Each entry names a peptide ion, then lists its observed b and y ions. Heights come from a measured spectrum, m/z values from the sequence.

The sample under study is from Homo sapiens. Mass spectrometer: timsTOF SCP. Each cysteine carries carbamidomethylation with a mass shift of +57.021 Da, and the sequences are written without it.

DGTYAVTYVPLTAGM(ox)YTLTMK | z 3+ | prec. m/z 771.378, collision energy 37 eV
274.103:37.5 b3
607.272:25.5 b6
671.841:53.1 y12 2+
708.320:25.0 b7
721.375:100.0 y13 2+
871.383:21.9 b8
903.431:47.9 y7
938.483:32.3 y17 2+
960.453:55.2 y8
1031.490:33.3 y9
1132.538:48.4 y10
1342.675:31.8 y12

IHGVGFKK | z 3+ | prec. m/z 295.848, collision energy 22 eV
275.208:74.8 y2
308.172:82.8 b3
318.197:100.0 y6 2+
407.240:27.3 b4
422.276:9.1 y3
479.298:88.9 y4
578.366:73.7 y5
635.388:84.9 y6

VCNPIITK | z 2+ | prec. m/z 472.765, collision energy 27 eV
248.160:21.5 y2
260.106:33.8 b2
361.245:44.3 y3
374.149:23.7 b3
471.202:40.8 b4
474.329:25.4 y4
571.381:79.4 y5
584.286:10.1 b5
685.424:100.0 y6
697.370:53.1 b6
845.455:26.8 y7

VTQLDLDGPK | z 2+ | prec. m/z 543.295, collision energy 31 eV
244.166:66.6 y2
301.187:62.3 y3
329.182:12.7 b3
416.214:61.9 y4
442.266:35.0 b4
529.298:66.2 y5
557.293:4.2 b5
644.325:100.0 y6
757.409:40.0 y7
885.468:69.2 y8
986.515:50.4 y9

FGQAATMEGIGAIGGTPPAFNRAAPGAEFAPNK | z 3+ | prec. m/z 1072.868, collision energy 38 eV
475.230:40.4 b5
836.361:50.7 b8
893.382:36.3 b9
930.468:6.8 y9
985.498:100.0 y20 2+
1006.466:54.8 b10
1063.488:68.5 b11
1106.069:62.3 y23 2+